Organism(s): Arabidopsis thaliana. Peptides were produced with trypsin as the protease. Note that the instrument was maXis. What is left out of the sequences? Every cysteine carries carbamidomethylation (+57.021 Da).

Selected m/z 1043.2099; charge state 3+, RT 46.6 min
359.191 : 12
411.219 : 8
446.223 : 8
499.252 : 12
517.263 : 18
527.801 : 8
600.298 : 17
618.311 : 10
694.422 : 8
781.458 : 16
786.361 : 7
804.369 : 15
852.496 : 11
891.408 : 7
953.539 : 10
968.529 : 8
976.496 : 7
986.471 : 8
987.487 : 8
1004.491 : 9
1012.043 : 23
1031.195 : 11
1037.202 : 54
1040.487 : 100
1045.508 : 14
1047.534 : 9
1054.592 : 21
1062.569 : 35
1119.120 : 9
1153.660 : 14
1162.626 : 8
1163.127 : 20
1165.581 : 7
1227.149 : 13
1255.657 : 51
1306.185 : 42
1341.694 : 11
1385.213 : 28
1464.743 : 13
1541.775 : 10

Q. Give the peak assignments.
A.
  694.422 y6
  781.458 y7
  852.496 y8
  953.539 y9
  1054.592 y10
  527.801 y10²⁺
  1153.660 y11
  968.529 y18²⁺
  1012.043 y19²⁺
  1062.569 y20²⁺
  1119.120 y21²⁺
  1162.626 y22²⁺
  1227.149 y23²⁺
  1255.657 y24²⁺
  1306.185 y25²⁺
  1341.694 y26²⁺
  1385.213 y27²⁺
  359.191 b4
  446.223 b5
  517.263 b6
  618.311 b7
  804.369 b9
  891.408 b10
  1004.491 b11
  499.252 b6-H2O
  600.298 b7-H2O
  786.361 b9-H2O
  986.471 b11-H2O
  976.496 a11
  1037.202 prec-H2O³⁺
  1163.127 y22²⁺ 13C

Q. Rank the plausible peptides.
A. VTSASATGESLTSEQQNGLLVTTASPHSLLK, very high